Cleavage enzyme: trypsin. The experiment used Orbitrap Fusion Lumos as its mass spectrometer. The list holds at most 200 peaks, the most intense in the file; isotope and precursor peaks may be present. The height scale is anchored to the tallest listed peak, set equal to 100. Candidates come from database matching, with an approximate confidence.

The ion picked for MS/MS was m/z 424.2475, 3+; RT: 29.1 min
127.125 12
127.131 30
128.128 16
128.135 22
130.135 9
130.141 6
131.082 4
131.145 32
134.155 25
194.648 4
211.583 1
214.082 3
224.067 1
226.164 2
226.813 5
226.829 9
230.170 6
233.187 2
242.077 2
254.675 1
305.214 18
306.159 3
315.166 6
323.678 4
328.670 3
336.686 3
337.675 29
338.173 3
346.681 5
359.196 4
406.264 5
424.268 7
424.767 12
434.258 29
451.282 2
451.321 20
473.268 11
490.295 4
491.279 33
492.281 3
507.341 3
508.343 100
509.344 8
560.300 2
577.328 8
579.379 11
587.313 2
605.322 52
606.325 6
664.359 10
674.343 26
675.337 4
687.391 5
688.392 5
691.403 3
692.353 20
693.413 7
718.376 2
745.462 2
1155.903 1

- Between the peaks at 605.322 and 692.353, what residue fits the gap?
  Measured gap 87.031 versus residue mass 87.032: a match to serine (S).

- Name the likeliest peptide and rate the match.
  1. (tmtpro)-EGNSAGK(tmtpro) [firm]

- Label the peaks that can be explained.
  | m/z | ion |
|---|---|
| 508.343 | y2 |
| 605.322 | b3 |
| 491.279 | b2 |
| 131.145 | tag reporter |
| 127.131 | tag reporter |
| 434.258 | b1 |
| 674.343 | b4-18 |
| 134.155 | tag reporter |
| 128.135 | tag reporter |
| 451.321 | y1 |
| 692.353 | b4 |
| 305.214 | cleaved tag |
| 128.128 | tag reporter |
| 127.125 | tag reporter |
| 473.268 | b2-18 |
| 579.379 | y3 |
| 664.359 | a4 |
| 130.135 | tag reporter |
| 509.344 | y2 iso1 |
| 577.328 | a3 |
| 130.141 | tag reporter |
| 606.325 | b3 iso1 |
| 406.264 | a1 |
| 492.281 | b2 iso1 |
| 226.164 | y1^2 |
| 587.313 | b3-18 |
| 254.675 | y2^2 |

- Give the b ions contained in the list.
  b1, b2, b3 and b4.

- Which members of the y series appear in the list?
  y1, y2 and y3.

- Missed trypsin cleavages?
  Zero missed sites.